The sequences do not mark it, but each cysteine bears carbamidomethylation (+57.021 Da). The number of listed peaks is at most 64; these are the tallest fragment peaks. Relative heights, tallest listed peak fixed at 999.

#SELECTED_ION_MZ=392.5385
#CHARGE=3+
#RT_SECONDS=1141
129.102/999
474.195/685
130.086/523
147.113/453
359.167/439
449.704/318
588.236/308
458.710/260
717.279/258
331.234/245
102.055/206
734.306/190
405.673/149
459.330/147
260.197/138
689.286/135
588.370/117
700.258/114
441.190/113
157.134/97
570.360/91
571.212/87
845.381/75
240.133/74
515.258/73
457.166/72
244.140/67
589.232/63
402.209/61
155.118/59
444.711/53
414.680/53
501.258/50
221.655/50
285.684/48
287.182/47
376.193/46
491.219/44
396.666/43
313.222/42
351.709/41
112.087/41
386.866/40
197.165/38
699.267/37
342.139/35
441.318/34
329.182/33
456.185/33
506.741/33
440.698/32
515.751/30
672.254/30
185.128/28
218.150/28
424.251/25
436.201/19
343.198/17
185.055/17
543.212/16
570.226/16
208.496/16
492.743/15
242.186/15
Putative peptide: RSDDNEKALK (0.99)
Mods: none | Formula: C47H82N16O19 | Calculated monoisotopic mass: 1174.5942 Da | Precursor mass error: -0.5 ppm | Matched intensity: 84% | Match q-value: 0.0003 | Source protein: Adenylate kinase 2, mitochondrial (AK2, P54819) | Location: 175-184 | Organism: Homo sapiens | Measured neutral mass: 1174.594 Da
Assigned peaks:
- y(1)+, 147.113
- y(2)+, 260.197
- y(3)+, 331.234
- y(4)+, 459.330
- y(5)+, 588.370
- y(6)++, 351.709
- b(2)+, 244.140
- b(3)+, 359.167
- b(4)+, 474.195
- b(5)+, 588.236
- b(6)+, 717.279
- b(7)+, 845.381
- b(8)++, 458.710
- b(9)++, 515.258
- y(1)-H2O+, 129.102
- y(1)-NH3+, 130.086
- y(2)-H2O+, 242.186
- y(3)-H2O+, 313.222
- y(4)-H2O+, 441.318
- y(4)-NH3++, 221.655
- y(5)-H2O+, 570.360
- y(5)-H2O++, 285.684
- y(6)-NH3++, 343.198
- b(3)-NH3+, 342.139
- b(4)-H2O+, 456.185
- b(4)-NH3+, 457.166
- b(5)-H2O+, 570.226
- b(5)-NH3+, 571.212
- b(6)-H2O+, 699.267
- b(6)-NH3+, 700.258
- b(7)-NH3++, 414.680
- b(8)-H2O++, 449.704
- b(9)-NH3++, 506.741
- a(6)+, 689.286
- parent-NH3+++, 386.866
- internal-AL-CO, 157.134
- internal-AL, 185.128
- internal-EKA, 329.182
- imm E, 102.055
- imm R-NH3, 112.087

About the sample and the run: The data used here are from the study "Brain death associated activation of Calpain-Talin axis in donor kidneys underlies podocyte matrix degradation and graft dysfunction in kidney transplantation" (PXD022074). The sample is from Homo sapiens. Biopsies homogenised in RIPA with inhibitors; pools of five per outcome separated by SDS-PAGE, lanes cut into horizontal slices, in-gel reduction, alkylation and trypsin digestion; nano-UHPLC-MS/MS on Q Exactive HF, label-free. Sample details: run type: fraction series; material: kidney cortex biopsy, pooled; fraction: gel slice 18. Cleavage enzyme: trypsin. Run on Q Exactive HF.